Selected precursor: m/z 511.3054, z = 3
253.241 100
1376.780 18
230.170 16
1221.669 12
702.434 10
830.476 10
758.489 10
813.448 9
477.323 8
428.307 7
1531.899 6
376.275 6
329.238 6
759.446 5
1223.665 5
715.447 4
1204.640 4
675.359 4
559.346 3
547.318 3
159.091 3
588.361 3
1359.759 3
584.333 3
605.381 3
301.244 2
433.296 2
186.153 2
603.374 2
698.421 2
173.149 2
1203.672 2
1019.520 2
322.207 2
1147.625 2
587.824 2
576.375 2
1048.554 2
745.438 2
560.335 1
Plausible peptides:
- [+229.1629]-VVMRDPQTK[+229.1629] [99%]
Modified residues: a TMT 6/10/11-plex tag on the N-terminus and a TMT 6/10/11-plex tag on K9
Chemical formula: C61[13C]8H120N16[15N]2O18S
Explained intensity: 33%
Backbone bonds with an ion: 8 of 8
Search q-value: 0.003
Source protein: Heterogeneous nuclear ribonucleoprotein A3 (HNRNPA3, P51991)
Species: Homo sapiens
Measured neutral mass: 1530.894 Da
Specificity: one end was not made by the enzyme
Residues whose order the peaks leave open: none
Annotation: tag ion at 230.170 | a1 at 301.244 | b1 at 329.238 | y1 at 376.275 | b2 at 428.307 | y2 at 477.323 | b3 at 559.346 | y3 at 605.381 | b4-NH3 at 698.421 | y4 at 702.434 | b4 at 715.447 | b5-NH3 at 813.448 | b5 at 830.476 | y8 at 1203.672 | precursor at 1531.899

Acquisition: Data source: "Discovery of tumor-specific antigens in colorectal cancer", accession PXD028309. Organism of origin: Homo sapiens. Experimental condition: material: colon tissue (tumor and matched normal adjacent tissue); clinical group: colorectal cancer patient; extract: MHC class I immunoprecipitation (W6/32); tmt channels: normal adjacent tissue (126) and tumor (127N). Proteolysis: trypsin. Measured on Orbitrap Exploris 480.